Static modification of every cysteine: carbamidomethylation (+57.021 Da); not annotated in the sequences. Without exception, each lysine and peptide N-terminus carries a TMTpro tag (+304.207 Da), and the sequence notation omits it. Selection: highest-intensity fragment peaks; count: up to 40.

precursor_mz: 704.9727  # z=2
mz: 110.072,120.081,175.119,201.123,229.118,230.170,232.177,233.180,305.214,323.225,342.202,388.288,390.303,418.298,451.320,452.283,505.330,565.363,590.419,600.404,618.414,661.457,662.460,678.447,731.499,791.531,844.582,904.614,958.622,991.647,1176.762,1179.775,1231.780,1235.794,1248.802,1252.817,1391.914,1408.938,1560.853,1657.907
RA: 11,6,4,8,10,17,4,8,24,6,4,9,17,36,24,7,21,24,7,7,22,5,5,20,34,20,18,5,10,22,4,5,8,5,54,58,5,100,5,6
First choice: ISILLNK, very low or LSILLNK, very low or ISLLLNK, very low
Observed mass: 1407.931 Da
Interpreted peaks, taking the likeliest candidate: 201.12 (internal-SI), 305.21 (tag ion), 390.30 (a(1)), 418.30 (b(1)), 451.32 (y(1)), 505.33 (b(2)), 565.36 (y(2)), 590.42 (a(3)), 600.40 (b(3)-H2O), 618.41 (b(3)), 678.45 (y(3)), 731.50 (b(4)), 791.53 (y(4)), 844.58 (b(5)), 904.61 (y(5)), 958.62 (b(6)), 991.65 (y(6)), 1408.94 (parent)

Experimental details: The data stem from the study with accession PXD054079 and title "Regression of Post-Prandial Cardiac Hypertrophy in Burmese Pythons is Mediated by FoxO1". Source species: Python bivittatus. Sample conditions: material: heart ventricle tissue; mixed: pooled feeding timepoints (TMT multiplex). The digestion used trypsin. Instrument: Q Exactive HF-X. Multiply charged fragments may be listed at their singly charged m/z, since the data were charge-deconvoluted.